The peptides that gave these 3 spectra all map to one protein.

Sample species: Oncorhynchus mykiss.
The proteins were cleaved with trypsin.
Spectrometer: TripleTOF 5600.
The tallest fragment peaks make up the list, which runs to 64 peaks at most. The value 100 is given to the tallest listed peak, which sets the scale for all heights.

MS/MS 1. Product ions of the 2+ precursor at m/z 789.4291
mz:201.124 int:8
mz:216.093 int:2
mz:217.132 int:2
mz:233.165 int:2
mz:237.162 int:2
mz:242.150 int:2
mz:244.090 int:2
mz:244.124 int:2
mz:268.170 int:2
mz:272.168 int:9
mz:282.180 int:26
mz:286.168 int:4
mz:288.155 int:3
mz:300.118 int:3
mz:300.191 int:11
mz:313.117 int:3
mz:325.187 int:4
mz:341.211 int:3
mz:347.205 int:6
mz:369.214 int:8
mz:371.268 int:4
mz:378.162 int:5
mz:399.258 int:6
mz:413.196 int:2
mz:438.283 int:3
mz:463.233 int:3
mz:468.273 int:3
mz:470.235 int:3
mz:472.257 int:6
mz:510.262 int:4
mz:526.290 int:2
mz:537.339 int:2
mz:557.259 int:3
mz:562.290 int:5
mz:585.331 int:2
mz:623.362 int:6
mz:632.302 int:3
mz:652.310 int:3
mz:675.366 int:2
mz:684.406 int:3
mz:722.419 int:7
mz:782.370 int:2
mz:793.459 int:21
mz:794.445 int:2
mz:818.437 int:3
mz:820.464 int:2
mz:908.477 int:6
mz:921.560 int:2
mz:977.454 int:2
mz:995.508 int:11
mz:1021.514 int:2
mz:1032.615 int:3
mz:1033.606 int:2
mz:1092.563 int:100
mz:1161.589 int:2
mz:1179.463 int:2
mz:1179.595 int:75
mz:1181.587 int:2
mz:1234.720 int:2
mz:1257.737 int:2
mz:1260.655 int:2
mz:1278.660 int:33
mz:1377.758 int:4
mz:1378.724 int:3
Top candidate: VTVVSPSDAVLYTAR
Est. probability: 99%
Lower-ranked matches: none
Marked peaks:
347.205,y3
510.262,y4
623.362,y5
722.419,y6
793.459,y7
908.477,y8
995.508,y9
1092.563,y10
1179.595,y11
1278.660,y12
1377.758,y13
201.124,b2
300.191,b3
399.258,b4
1161.589,y11-H2O
1260.655,y12-H2O
282.180,b3-H2O
468.273,b5-H2O
300.118,internal PSD

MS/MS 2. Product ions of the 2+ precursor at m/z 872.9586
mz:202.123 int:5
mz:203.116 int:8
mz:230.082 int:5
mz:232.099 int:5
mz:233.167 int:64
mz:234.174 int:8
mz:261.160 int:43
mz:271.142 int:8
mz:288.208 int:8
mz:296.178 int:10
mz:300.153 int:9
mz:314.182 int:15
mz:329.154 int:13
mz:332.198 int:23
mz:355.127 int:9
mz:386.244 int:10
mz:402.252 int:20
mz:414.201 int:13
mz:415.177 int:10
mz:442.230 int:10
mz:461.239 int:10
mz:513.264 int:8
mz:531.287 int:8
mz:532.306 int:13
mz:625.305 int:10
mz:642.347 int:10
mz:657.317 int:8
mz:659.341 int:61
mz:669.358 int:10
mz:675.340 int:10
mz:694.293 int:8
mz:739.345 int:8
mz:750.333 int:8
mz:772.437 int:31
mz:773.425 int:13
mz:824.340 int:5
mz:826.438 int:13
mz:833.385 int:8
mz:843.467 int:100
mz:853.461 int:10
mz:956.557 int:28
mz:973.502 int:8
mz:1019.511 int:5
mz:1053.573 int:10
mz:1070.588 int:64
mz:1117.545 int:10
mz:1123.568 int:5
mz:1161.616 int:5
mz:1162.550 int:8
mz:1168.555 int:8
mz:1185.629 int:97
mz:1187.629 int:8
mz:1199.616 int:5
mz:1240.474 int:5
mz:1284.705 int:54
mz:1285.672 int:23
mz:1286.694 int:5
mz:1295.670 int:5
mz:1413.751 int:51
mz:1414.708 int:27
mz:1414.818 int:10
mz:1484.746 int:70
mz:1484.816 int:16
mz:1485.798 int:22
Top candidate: FIAEVDNIAIQENLR
Est. probability: 90%
Lower-ranked matches: none
Marked peaks:
288.208,y2
402.252,y3
531.287,y4
659.341,y5
772.437,y6
843.467,y7
956.557,y8
1070.588,y9
1185.629,y10
1284.705,y11
1413.751,y12
1484.746,y13
261.160,b2
332.198,b3
461.239,b4
675.340,b6
973.502,b9
826.438,y7-NH3
1053.573,y9-NH3
314.182,b3-H2O
657.317,b6-H2O
233.167,a2
414.201,internal DNIA
442.230,internal VDNI

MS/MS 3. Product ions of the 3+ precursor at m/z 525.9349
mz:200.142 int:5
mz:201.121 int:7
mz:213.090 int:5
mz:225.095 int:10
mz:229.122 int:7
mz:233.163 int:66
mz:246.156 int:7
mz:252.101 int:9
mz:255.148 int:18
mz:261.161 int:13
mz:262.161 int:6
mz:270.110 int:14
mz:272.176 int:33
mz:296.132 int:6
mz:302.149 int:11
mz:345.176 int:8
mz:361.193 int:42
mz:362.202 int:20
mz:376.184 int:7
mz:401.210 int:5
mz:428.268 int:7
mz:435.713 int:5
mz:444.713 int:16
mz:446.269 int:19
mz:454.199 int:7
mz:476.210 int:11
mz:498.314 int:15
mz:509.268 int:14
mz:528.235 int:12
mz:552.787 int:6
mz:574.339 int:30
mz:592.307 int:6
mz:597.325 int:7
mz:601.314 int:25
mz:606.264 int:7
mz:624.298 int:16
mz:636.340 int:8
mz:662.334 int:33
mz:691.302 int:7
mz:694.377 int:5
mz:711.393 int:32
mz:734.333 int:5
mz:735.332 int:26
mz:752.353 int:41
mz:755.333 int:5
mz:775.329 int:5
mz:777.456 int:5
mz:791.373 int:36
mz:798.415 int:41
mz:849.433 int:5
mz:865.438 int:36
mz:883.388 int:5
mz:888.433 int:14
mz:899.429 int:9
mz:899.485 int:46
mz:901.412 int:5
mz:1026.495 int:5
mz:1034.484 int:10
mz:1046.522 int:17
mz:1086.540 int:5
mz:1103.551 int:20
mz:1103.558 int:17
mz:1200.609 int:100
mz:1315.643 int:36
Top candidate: FIDPGFTSHQTVAR
Est. probability: 99%
Lower-ranked matches: none
Marked peaks:
246.156,y2
446.269,y4
574.339,y5
711.393,y6
798.415,y7
899.485,y8
1046.522,y9
1103.558,y10
1200.609,y11
1315.643,y12
261.161,b2
376.184,b3
428.268,y4-H2O
1086.540,y10-NH3
592.307,y11-NH3 2+
233.163,a2
201.121,internal TV
270.110,internal DPG
302.149,internal PGF

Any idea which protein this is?
Aminopeptidase NAALADL1 (naaladl1, A0A8K9V1W0).

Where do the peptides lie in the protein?
FIAEVDNIAIQENLR (52-66), VTVVSPSDAVLYTAR (121-135), FIDPGFTSHQTVAR (562-575).

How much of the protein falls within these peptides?
That is 44 of 742 residues, so 6%.